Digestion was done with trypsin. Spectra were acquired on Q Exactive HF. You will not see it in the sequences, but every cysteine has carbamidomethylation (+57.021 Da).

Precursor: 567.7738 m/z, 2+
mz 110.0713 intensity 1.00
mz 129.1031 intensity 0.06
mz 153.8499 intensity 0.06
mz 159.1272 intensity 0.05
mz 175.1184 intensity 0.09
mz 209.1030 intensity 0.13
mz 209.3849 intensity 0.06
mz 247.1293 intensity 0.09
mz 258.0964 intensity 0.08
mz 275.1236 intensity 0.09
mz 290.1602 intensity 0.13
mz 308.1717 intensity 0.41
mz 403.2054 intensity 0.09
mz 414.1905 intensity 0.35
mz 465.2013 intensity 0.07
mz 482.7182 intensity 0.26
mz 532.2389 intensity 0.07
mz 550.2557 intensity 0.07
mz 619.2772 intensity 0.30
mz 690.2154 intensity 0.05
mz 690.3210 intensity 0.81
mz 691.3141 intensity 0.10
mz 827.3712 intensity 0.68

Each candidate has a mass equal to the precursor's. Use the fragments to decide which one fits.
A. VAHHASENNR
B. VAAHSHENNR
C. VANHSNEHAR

A
Matched b and y ions: 9 for A, 4 for B and 2 for C.

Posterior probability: 99%
Peak assignments:
110.0713 imm H
175.1184 y1
209.1030 internal AH
247.1293 internal HH-CO
275.1236 internal HH
290.1602 b3-H2O
308.1717 b3
403.2054 y3
414.1905 y7^2+
482.7182 y8^2+
532.2389 y4
619.2772 y5
690.3210 y6
827.3712 y7